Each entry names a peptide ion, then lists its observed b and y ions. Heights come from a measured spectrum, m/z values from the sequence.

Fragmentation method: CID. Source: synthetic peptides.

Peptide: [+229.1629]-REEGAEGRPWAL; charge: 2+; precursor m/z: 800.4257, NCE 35
386.271 (I=16) <b1>; 451.232 (I=4) <b6 2+>; 479.743 (I=2) <b7 2+>; 486.271 (I=9) <y4>; 515.314 (I=14) <b2>; 557.794 (I=39) <b8 2+>
606.320 (I=2) <b9 2+>; 642.372 (I=2) <y5>; 644.357 (I=31) <b3>; 699.394 (I=100) <y6>; 701.378 (I=5) <b4>; 734.878 (I=50) <b11 2+>
772.415 (I=11) <b5>; 828.436 (I=2) <y7>; 899.473 (I=2) <y8>; 901.458 (I=64) <b6>; 956.495 (I=46) <y9>; 958.479 (I=6) <b7>
1085.537 (I=11) <y10>; 1114.580 (I=8) <b8>; 1214.580 (I=19) <y11>

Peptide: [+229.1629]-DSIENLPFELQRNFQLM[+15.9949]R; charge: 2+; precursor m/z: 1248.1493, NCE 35
788.399 (I=10) <b5>; 901.483 (I=20) <b6>; 911.475 (I=10) <y14 2+>; 1076.054 (I=100) <y17 2+>

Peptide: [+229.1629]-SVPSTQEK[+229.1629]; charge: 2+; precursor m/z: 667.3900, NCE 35
317.202 (I=29) <b1>; 367.716 (I=2) <y4 2+>; 376.276 (I=19) <y1>; 416.271 (I=44) <b2>; 459.758 (I=2) <y6 2+>; 505.318 (I=7) <y2>
509.293 (I=6) <y7 2+>; 513.323 (I=3) <b3>; 600.355 (I=3) <b4>; 633.377 (I=9) <y3>; 701.403 (I=3) <b5>; 734.425 (I=4) <y4>
821.457 (I=6) <y5>; 829.462 (I=4) <b6>; 918.509 (I=100) <y6>; 958.504 (I=12) <b7>; 1017.578 (I=9) <y7>

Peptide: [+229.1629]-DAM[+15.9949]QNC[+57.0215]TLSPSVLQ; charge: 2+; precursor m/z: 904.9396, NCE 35
260.160 (I=3) <y2>; 345.197 (I=6) <b1>; 416.234 (I=2) <b2>; 543.314 (I=38) <y5>; 563.270 (I=2) <b3>; 630.346 (I=67) <y6>
691.328 (I=2) <b4>; 743.430 (I=5) <y7>; 805.371 (I=4) <b5>; 844.477 (I=5) <y8>; 965.402 (I=6) <b6>; 1004.508 (I=3) <y9>
1066.449 (I=5) <b7>; 1118.551 (I=1) <y10>; 1179.534 (I=100) <b8>; 1266.566 (I=54) <b9>; 1450.650 (I=2) <b11>; 1464.682 (I=2) <y13>
1549.719 (I=14) <b12>; 1662.803 (I=2) <b13>

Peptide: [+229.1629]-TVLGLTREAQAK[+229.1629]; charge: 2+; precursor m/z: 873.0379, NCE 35
331.218 (I=17) <b1>; 376.276 (I=100) <y1>; 430.286 (I=34) <b2>; 447.313 (I=32) <y2>; 485.816 (I=6) <b7 2+>; 516.804 (I=4) <y7 2+>
543.370 (I=26) <b3>; 550.337 (I=9) <b8 2+>; 575.371 (I=9) <y3>; 585.856 (I=9) <b9 2+>; 600.392 (I=40) <b4>; 601.856 (I=13) <y9 2+>
646.409 (I=40) <y4>; 649.885 (I=11) <b10 2+>; 658.398 (I=11) <y10 2+>; 685.404 (I=34) <b11 2+>; 707.933 (I=11) <y11 2+>; 713.476 (I=19) <b5>
775.451 (I=15) <y5>; 814.524 (I=21) <b6>; 931.552 (I=13) <y6>; 970.625 (I=15) <b7>; 1032.600 (I=26) <y7>; 1099.667 (I=38) <b8>
1145.684 (I=4) <y8>; 1170.704 (I=11) <b9>; 1202.705 (I=23) <y9>; 1298.763 (I=34) <b10>; 1315.790 (I=19) <y10>; 1369.800 (I=28) <b11>
1414.858 (I=2) <y11>

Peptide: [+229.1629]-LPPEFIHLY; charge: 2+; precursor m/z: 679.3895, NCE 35
295.165 (I=1) <y2>; 343.254 (I=6) <b1>; 432.224 (I=8) <y3>; 532.311 (I=100) <b7 2+>; 545.308 (I=1) <y4>; 588.853 (I=59) <b8 2+>
666.402 (I=5) <b4>; 692.377 (I=1) <y5>; 813.471 (I=11) <b5>; 926.555 (I=42) <b6>; 1015.525 (I=11) <y8>; 1063.614 (I=2) <b7>

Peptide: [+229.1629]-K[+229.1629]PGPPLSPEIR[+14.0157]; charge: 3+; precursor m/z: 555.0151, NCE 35
189.135 (I=9) <y1>; 264.661 (I=1) <y4 2+>; 294.218 (I=16) <b1 2+>; 302.219 (I=63) <y2>; 342.744 (I=3) <b2 2+>; 364.719 (I=1) <y6 2+>
371.255 (I=13) <b3 2+>; 413.245 (I=3) <y7 2+>; 419.781 (I=3) <b4 2+>; 431.261 (I=2) <y3>; 461.771 (I=21) <y8 2+>; 468.308 (I=1) <b5 2+>
490.282 (I=3) <y9 2+>; 524.850 (I=26) <b6 2+>; 528.314 (I=17) <y4>; 538.809 (I=11) <y10 2+>; 568.366 (I=22) <b7 2+>; 587.428 (I=30) <b1>
615.346 (I=6) <y5>; 616.892 (I=4) <b8 2+>; 681.413 (I=100) <b9 2+>; 684.481 (I=1) <b2>; 728.430 (I=2) <y6>; 737.955 (I=10) <b10 2+>
741.502 (I=4) <b3>; 825.483 (I=10) <y7>; 922.536 (I=4) <y8>; 979.557 (I=2) <y9>; 1076.610 (I=14) <y10>; 1135.724 (I=2) <b7>

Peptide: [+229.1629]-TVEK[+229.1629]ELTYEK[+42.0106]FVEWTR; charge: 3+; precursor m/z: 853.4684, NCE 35
276.167 (I=1) <y2>; 331.218 (I=7) <b1>; 345.682 (I=3) <y5 2+>; 430.286 (I=6) <b2>; 458.797 (I=11) <b4 2+>; 462.246 (I=20) <y3>
504.269 (I=1) <y7 2+>; 523.318 (I=40) <b5 2+>; 559.329 (I=13) <b3>; 568.790 (I=1) <y8 2+>; 579.860 (I=21) <b6 2+>; 591.289 (I=12) <y4>
630.384 (I=30) <b7 2+>; 650.322 (I=3) <y9 2+>; 690.357 (I=17) <y5>; 700.846 (I=6) <y10 2+>; 711.916 (I=20) <b8 2+>; 757.388 (I=4) <y11 2+>
776.437 (I=50) <b9 2+>; 821.909 (I=100) <y12 2+>; 837.425 (I=23) <y6>; 861.490 (I=54) <b10 2+>; 916.587 (I=3) <b4>; 935.024 (I=54) <b11 2+>
984.558 (I=31) <b12 2+>; 1000.538 (I=34) <y13 2+>; 1007.531 (I=38) <y7>; 1045.629 (I=7) <b5>; 1049.080 (I=48) <b13 2+>; 1065.059 (I=10) <y14 2+>
1114.594 (I=24) <y15 2+>; 1136.573 (I=18) <y8>; 1142.119 (I=3) <b14 2+>; 1158.714 (I=7) <b6>; 1192.643 (I=25) <b15 2+>; 1259.761 (I=5) <b7>
1299.637 (I=20) <y9>; 1400.684 (I=18) <y10>; 1422.824 (I=3) <b8>; 1513.769 (I=9) <y11>; 1551.867 (I=13) <b9>; 1642.811 (I=3) <y12>

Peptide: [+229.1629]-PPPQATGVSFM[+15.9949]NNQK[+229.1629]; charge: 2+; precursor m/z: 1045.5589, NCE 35
376.276 (I=26) <y1>; 504.334 (I=15) <y2>; 618.377 (I=18) <y3>; 649.387 (I=32) <b4>; 685.850 (I=3) <y10 2+>; 720.424 (I=50) <b5>
721.369 (I=15) <y11 2+>; 732.420 (I=24) <y4>; 821.472 (I=44) <b6>; 833.925 (I=9) <y13 2+>; 878.493 (I=26) <b7>; 879.456 (I=18) <y5>
882.451 (I=18) <y14 2+>; 977.562 (I=100) <b8>; 1026.524 (I=15) <y6>; 1064.594 (I=26) <b9>; 1113.556 (I=47) <y7>; 1211.662 (I=21) <b10>
1212.624 (I=15) <y8>; 1269.646 (I=35) <y9>; 1358.698 (I=6) <b11>; 1370.694 (I=26) <y10>; 1441.731 (I=15) <y11>; 1472.740 (I=9) <b12>
1569.789 (I=3) <y12>; 1586.783 (I=9) <b13>; 1666.842 (I=18) <y13>; 1714.842 (I=12) <b14>; 1763.895 (I=50) <y14>

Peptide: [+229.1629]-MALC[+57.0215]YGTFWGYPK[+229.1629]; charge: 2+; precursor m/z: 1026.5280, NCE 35
361.211 (I=11) <b1>; 376.276 (I=14) <y1>; 432.248 (I=19) <b2>; 473.328 (I=100) <y2>; 545.332 (I=19) <b3>; 636.392 (I=13) <y3>
693.413 (I=37) <y4>; 705.363 (I=29) <b4>; 846.426 (I=2) <y12 2+>; 868.426 (I=26) <b5>; 879.493 (I=46) <y5>; 925.447 (I=22) <b6>
1127.609 (I=12) <y7>; 1173.563 (I=34) <b8>; 1184.630 (I=33) <y8>; 1347.693 (I=21) <y9>; 1359.643 (I=26) <b9>; 1416.664 (I=28) <b10>
1507.724 (I=20) <y10>; 1579.728 (I=50) <b11>; 1620.808 (I=8) <y11>; 1676.780 (I=1) <b12>; 1691.845 (I=10) <y12>

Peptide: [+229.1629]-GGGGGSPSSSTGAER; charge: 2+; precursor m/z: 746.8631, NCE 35
287.192 (I=12) <b1>; 304.162 (I=3) <y2>; 344.213 (I=9) <b2>; 375.199 (I=3) <y3>; 401.235 (I=8) <b3>; 432.220 (I=10) <y4>
446.212 (I=2) <y9 2+>; 458.256 (I=14) <b4>; 515.278 (I=29) <b5>; 518.239 (I=3) <y11 2+>; 533.268 (I=20) <y5>; 546.749 (I=3) <y12 2+>
575.260 (I=9) <y13 2+>; 602.310 (I=100) <b6>; 603.771 (I=22) <y14 2+>; 620.300 (I=17) <y6>; 699.362 (I=9) <b7>; 707.332 (I=20) <y7>
786.394 (I=18) <b8>; 794.364 (I=11) <y8>; 873.426 (I=25) <b9>; 891.417 (I=59) <y9>; 960.458 (I=25) <b10>; 978.449 (I=15) <y10>
1035.470 (I=10) <y11>; 1061.506 (I=18) <b11>; 1092.492 (I=12) <y12>; 1118.528 (I=13) <b12>; 1149.513 (I=12) <y13>; 1189.565 (I=24) <b13>
1206.535 (I=17) <y14>; 1318.607 (I=66) <b14>

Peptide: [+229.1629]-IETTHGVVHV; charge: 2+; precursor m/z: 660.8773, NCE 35
255.145 (I=32) <y2>; 255.655 (I=3) <y5 2+>; 343.254 (I=3) <b1>; 354.214 (I=13) <y3>; 406.229 (I=3) <b5 2+>; 425.233 (I=1) <y8 2+>
434.740 (I=27) <b6 2+>; 453.282 (I=2) <y4>; 472.297 (I=6) <b2>; 484.274 (I=50) <b7 2+>; 510.303 (I=10) <y5>; 533.808 (I=75) <b8 2+>
573.345 (I=4) <b3>; 602.338 (I=100) <b9 2+>; 674.392 (I=6) <b4>; 748.410 (I=1) <y7>; 811.451 (I=15) <b5>; 849.458 (I=4) <y8>
868.473 (I=9) <b6>; 967.541 (I=52) <b7>; 978.500 (I=4) <y9>; 1066.609 (I=92) <b8>